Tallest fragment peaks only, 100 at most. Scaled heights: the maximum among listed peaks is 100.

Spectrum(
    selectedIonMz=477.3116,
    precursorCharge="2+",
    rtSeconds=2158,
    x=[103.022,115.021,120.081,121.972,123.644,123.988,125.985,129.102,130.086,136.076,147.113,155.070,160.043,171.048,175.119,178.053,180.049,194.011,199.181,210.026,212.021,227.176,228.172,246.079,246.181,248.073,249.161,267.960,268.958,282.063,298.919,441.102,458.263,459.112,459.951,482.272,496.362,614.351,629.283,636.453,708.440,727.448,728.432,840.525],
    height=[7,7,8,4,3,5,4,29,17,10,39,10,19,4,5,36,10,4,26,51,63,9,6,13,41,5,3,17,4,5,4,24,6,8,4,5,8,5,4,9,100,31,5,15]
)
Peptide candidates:
* LLLRPDVK 0.99
Modified residues: none | Theoretical neutral mass: 952.6070 Da | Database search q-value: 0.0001 | Residues whose order the peaks leave open: L3-R4, P5-D6
Explained peaks:
- 708.440: b(6)
- 246.181: y(2)
- 147.113: y(1)
- 727.448: y(6)
- 129.102: y(1)-H2O
- 199.181: a(2)
- 130.086: y(1)-NH3
- 840.525: y(7)
- 227.176: b(2)
- 496.362: b(4)
- 228.172: y(2)-H2O
- 458.263: y(4)
- 482.272: int LRPD

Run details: The protein sample was treated with trypsin for digestion. The spectra come from Q Exactive, and fragmentation was by HCD.